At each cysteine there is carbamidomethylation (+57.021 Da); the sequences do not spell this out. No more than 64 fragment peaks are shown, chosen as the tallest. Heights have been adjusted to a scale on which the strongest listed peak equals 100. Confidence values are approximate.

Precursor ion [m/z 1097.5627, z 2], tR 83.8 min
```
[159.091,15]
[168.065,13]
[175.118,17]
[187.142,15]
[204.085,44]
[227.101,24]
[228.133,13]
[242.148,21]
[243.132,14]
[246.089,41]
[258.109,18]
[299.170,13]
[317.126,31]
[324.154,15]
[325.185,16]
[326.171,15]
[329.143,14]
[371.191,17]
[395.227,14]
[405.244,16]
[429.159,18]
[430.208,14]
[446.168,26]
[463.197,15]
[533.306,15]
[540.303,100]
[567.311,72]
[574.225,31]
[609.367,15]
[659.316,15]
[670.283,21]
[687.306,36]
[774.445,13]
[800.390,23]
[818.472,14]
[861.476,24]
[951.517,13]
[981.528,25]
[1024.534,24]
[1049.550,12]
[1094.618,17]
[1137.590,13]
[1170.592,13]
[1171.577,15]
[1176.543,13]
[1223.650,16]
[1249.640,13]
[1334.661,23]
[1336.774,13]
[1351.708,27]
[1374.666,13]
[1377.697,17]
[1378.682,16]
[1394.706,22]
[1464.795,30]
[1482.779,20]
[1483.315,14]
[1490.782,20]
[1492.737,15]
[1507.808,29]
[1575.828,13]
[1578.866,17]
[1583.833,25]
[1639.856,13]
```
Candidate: NMAEQIIQEIYSQIQSK(+43.01)K (prob. 0.80) or NMAEQIIQEIYSQIQSKK(+43.01) (prob. 0.10)
The fragments leave the site open.
Source protein: Transketolase (TKT, P29401) | Position in protein: 265-282 | Measured neutral mass: 2193.111 Da
Assignments (first sequence):
246.09: b2
317.13: b3
329.14: int(AEQ)
371.19: int(EQI)
405.24: y3
446.17: b4
533.31: y4
574.23: b5
659.32: a6
670.28: b6-NH3
687.31: b6
774.45: y6
800.39: b7
861.48: y7
1024.53: y8
1170.59: b10
1249.64: y10-NH3
1377.70: y11-NH3
1394.71: y11
1490.78: y12-NH3
1507.81: y12

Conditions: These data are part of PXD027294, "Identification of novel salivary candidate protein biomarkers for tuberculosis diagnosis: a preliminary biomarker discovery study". Sample origin: Homo sapiens. Sample conditions: material: saliva. Protease: trypsin. Fragmentation was carried out by HCD, with Q Exactive as the instrument.